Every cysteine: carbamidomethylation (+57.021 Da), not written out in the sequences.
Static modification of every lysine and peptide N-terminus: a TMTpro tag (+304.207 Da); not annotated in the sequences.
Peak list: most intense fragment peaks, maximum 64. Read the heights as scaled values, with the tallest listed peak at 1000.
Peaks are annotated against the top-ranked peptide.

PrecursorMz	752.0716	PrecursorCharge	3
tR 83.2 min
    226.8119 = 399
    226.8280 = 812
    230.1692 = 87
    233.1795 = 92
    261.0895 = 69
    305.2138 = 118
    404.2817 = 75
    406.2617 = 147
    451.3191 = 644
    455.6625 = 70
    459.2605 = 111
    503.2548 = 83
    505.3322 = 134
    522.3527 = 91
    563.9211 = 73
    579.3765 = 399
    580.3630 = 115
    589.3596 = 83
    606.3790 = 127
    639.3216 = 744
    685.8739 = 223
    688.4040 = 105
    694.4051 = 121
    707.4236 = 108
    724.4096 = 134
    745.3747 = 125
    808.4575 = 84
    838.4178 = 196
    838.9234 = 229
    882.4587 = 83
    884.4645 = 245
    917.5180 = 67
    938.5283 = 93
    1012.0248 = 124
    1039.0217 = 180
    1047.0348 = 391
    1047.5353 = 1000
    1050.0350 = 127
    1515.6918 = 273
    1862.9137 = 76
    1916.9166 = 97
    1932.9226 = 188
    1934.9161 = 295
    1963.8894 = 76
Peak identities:
- y1 +K, 451.3191
- y2 +A, 522.3527
- y3 +G, 579.3765
- y4 +D, 694.4051
- y6 +LM, 938.5283
- y9^2 +FER, 685.8739
- b1 +T, 406.2617
- b2 +V, 505.3322
- b3 +T, 606.3790
- b5 +YD, 884.4645
- b11^2, 838.4178
- tag ion, 305.2138
- b11^2 iso1, 838.9234
Call: TVTYDFERLMDGAK 99%
Modifications: only the fixed ones; Elemental formula: C88[13C]14H162N20[15N]4O30S; Calculated monoisotopic mass: 2253.1960 Da; Precursor mass error: -1.4 ppm; Matched intensity: 30%; Cleavages seen: 9 of 13; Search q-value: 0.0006; Residues the ladder does not order: Y4-D5, F6-R8, L9-M10

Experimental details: Peptides were generated by digestion with trypsin. The mass spectrometer used for acquisition was Orbitrap Fusion Lumos.